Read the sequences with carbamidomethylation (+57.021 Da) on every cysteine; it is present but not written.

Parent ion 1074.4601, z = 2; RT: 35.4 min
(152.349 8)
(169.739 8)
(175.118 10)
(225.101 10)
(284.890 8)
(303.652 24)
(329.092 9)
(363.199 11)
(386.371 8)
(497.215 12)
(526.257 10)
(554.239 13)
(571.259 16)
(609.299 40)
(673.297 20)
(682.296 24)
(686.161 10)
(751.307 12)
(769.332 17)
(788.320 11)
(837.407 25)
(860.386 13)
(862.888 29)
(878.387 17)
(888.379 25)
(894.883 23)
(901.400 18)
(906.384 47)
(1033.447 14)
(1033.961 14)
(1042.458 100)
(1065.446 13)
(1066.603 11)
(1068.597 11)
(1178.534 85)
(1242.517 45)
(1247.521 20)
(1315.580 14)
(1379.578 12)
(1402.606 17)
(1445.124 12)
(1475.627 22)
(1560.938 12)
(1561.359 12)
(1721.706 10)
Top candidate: LMDHGQSHPEDIDM(ox)YSTR
How sure: 0.99
Modifications: oxidation on M14
Formula: C88H134N26O33S2
Monoisotopic mass: 2146.9048 Da
Share of listed intensity explained: 73%
Bond coverage: 12 of 17
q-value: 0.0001
Source protein: MICOS complex subunit MIC27 (APOOL, Q6UXV4)
Protein's organism: Homo sapiens
Neutral mass: 2146.906 Da
Residues whose order the peaks leave open: L1-D3, P9-D11, S16-T17
Peak labels:
(152.349 8) "unknown"
(169.739 8) "unknown"
(175.118 10) "y1+"
(225.101 10) "unknown"
(284.890 8) "unknown"
(303.652 24) "unknown"
(329.092 9) "unknown"
(363.199 11) "y3+"
(386.371 8) "unknown"
(497.215 12) "b4+"
(526.257 10) "y4+"
(554.239 13) "b5+"
(571.259 16) "unknown"
(609.299 40) "y5-CH4SO+"
(673.297 20) "y5+"
(682.296 24) "b6+"
(686.161 10) "unknown"
(751.307 12) "b7-H2O+"
(769.332 17) "b7+"
(788.320 11) "y6+"
(837.407 25) "y7-CH4SO+"
(860.386 13) "unknown"
(862.888 29) "unknown"
(878.387 17) "a8+"
(888.379 25) "b8-H2O+"
(894.883 23) "y15++"
(901.400 18) "y7+"
(906.384 47) "b8+"
(1033.447 14) "unknown"
(1033.961 14) "unknown"
(1042.458 100) "precursor-CH4SO++"
(1065.446 13) "precursor-H2O++"
(1066.603 11) "unknown"
(1068.597 11) "unknown"
(1178.534 85) "y10-CH4SO+"
(1242.517 45) "y10+"
(1247.521 20) "b11+"
(1315.580 14) "y11-CH4SO+"
(1379.578 12) "y11+"
(1402.606 17) "unknown"
(1445.124 12) "unknown"
(1475.627 22) "b13+"
(1560.938 12) "unknown"
(1561.359 12) "unknown"
(1721.706 10) "b15-CH4SO+"

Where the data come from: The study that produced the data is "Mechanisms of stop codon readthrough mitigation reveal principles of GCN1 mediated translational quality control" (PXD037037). The study covers Caenorhabditis elegans and Homo sapiens. Peptides were generated by digestion with trypsin. Spectra from Q Exactive HF, fragmentation method HCD.